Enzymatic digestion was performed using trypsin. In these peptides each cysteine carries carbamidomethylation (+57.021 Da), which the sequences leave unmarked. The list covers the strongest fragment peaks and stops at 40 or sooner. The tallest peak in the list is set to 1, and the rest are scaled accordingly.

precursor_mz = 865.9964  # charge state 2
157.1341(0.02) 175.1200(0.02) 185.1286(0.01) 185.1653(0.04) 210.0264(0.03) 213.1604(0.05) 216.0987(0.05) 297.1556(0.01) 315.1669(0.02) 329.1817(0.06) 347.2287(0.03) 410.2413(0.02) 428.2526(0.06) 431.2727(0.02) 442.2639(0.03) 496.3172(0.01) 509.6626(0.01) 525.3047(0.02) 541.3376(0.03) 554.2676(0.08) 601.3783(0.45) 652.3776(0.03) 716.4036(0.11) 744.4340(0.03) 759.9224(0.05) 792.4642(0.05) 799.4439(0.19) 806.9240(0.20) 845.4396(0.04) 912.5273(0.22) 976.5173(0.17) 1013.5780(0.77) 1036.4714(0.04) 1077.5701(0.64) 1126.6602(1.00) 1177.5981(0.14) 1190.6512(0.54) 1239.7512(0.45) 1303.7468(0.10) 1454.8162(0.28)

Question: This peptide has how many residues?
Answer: Length: 15 residues.

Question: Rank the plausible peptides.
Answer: IVSQLLTLM[Oxidation]DGLKQR, probability 99%

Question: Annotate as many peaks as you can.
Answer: y10-CH4SO (1126.66), y9-CH4SO (1013.58), y9 (1077.57), y10 (1190.65), y11-CH4SO (1239.75), y5 (601.38), y8-CH4SO (912.53), y7-CH4SO (799.44), y8 (976.52), y6 (716.40), y11 (1303.75), int(SQL) (329.18), b4 (428.25), b2 (213.16), y13 2+ (759.92), y7-H2O (845.44), a2 (185.17), b5 (541.34), int(SQLL) (442.26), y11 2+ (652.38), y3 (431.27), b4-H2O (410.24), y1 (175.12), int(VSQ) (315.17), int(VSQ-H2O) (297.16)